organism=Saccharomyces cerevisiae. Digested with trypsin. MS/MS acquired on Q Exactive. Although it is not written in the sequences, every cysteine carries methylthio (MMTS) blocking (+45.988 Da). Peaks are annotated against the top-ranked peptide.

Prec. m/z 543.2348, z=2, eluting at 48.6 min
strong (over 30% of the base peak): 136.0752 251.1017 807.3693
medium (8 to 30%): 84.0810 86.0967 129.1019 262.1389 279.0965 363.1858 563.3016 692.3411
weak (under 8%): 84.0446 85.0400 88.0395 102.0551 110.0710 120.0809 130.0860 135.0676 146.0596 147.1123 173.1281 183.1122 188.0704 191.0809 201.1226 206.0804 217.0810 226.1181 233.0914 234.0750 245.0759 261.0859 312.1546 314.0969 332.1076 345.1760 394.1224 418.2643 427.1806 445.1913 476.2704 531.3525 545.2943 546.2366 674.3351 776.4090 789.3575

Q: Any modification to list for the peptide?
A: Nope.

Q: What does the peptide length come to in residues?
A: 9 residues in total.

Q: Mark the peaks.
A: {"a2": 251.1017, "y7": 807.3693, "imm Y": 136.0752, "imm L/I": 86.0967, "y3": 363.1858, "y5": 563.3016, "y6": 692.3411, "y1-H2O": 129.1019, "b2": 279.0965, "y2": 262.1389, "imm K-NH3": 84.0810, "y1": 147.1123, "internal DES": 332.1076, "y7-H2O": 789.3575, "y4": 476.2704, "internal DE": 245.0759, "a1": 88.0395, "internal DES-H2O": 314.0969, "y6-H2O": 674.3351, "y1-NH3": 130.0860, "b3": 394.1224, "b2-H2O": 261.0859, "internal ES": 217.0810, "internal SL": 201.1226, "imm E-H2O": 84.0446, "imm E": 102.0551, "internal SL-CO": 173.1281, "internal SL-H2O": 183.1122, "y5-H2O": 545.2943, "y3-H2O": 345.1760, "internal DESL": 445.1913}

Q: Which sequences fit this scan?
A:
#1 DYDESLTDK (99%)